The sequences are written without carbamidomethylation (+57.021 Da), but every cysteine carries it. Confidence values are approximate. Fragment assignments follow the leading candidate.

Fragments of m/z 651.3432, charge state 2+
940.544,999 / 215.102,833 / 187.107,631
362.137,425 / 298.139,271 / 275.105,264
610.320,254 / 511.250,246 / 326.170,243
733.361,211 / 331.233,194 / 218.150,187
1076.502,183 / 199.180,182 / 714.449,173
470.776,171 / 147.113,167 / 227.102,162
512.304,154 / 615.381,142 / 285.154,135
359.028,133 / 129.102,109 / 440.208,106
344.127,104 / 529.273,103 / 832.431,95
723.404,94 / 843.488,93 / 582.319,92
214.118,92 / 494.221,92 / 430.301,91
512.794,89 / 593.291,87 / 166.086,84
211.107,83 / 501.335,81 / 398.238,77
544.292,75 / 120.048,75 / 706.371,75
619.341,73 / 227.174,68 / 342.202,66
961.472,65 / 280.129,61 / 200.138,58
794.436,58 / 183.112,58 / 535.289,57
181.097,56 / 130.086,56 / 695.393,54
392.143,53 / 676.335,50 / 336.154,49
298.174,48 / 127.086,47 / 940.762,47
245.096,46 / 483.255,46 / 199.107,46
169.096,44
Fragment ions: 147.113 y1, 218.150 y2, 331.233 y3, 430.301 y4, 501.335 y5, 615.381 y6, 714.449 y7, 843.488 y8, 940.544 y9, 470.776 y9++, 544.292 y10++, 215.102 b2, 362.137 b3, 129.102 y1-H2O, 130.086 y1-NH3, 200.138 y2-H2O, 535.289 y10-H2O++, 298.139 b3-CH4SO, 344.127 b3-H2O, 187.107 a2, 619.341 precursor-CH4SO++, 199.107 internal PE-CO, 214.118 internal VN, 227.102 internal PE, 245.096 internal M[Oxidation]P, 285.154 internal VNA, 326.170 internal PEV, 398.238 internal NAVL, 511.250 internal PEVNA, 610.320 internal PEVNAV
Top hit: DVM[Oxidation]PEVNAVLAK (very strong)
Modified residues: oxidation on M3
Elemental formula: C56H96N14O19S
Explained intensity: 67%
Bonds covered: 10 of 11
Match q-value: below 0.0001
Stretches of unproven order: D1-V2

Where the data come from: The proteins were cleaved with trypsin. Precursors were fragmented using HCD; instrument: Q Exactive.